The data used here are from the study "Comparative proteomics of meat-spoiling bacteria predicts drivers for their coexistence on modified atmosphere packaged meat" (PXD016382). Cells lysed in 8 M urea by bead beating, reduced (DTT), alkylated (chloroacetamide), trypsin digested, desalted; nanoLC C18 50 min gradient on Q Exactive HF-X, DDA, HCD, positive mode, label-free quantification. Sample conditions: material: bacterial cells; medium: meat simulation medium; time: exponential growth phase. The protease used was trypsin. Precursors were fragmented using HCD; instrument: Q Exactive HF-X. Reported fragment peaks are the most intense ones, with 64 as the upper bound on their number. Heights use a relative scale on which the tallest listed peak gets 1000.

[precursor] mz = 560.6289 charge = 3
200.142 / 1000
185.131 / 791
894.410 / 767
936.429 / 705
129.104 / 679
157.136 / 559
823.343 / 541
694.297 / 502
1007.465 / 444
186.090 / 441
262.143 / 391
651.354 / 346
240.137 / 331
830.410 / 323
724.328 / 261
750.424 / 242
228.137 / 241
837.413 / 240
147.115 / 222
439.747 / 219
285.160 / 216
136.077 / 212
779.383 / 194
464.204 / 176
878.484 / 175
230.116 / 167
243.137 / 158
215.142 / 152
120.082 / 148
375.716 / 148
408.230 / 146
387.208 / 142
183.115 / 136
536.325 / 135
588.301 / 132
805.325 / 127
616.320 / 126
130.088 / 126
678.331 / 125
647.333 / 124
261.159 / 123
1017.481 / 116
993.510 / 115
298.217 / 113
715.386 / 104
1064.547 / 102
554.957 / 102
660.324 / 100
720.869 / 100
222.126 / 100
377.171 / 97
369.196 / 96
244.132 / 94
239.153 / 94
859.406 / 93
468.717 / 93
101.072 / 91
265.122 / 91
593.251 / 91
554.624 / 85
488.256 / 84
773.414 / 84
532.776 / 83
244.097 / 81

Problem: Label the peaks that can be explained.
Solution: 147.115 y1 +K; 261.159 y2 +N; 408.230 y3 +F; 536.325 y4 +K; 651.354 y5 +D; 750.424 y6 +V; 375.716 y6++; 878.484 y8 +GA; 439.747 y8++; 993.510 y9 +D; 1064.547 y10 +A; 532.776 y10++; 647.333 y12++ +TQ; 720.869 y13++ +F; 240.137 b2 +(pyro)-QK; 387.208 b3 +F; 488.256 b4 +T; 616.320 b5 +Q; 859.406 b8 +ADG; 129.104 y1-H2O; 130.088 y1-NH3; 244.132 y2-NH3; 588.301 y11-NH3++; 222.126 b2-H2O; 369.196 b3-H2O; 554.624 precursor-H2O+++; 228.137 int GAV; 244.097 int ADG; 101.072 imm Q; 120.082 imm F; 554.957 precursor-H2O+++ 13C

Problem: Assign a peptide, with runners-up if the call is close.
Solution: (pyro)-QKFTQADGAVDKFNK (90%)

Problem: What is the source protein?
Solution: Large ribosomal subunit protein bL31B (rpmE2, A0AB35FXY5, Leuconostoc gelidum), residues 61 to 75; it is shared, with other genes numbering 1.

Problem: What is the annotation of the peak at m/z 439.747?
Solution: At m/z 439.747: y8++, corresponding to the last 8 residues (GAVDKFNK), charge 2+.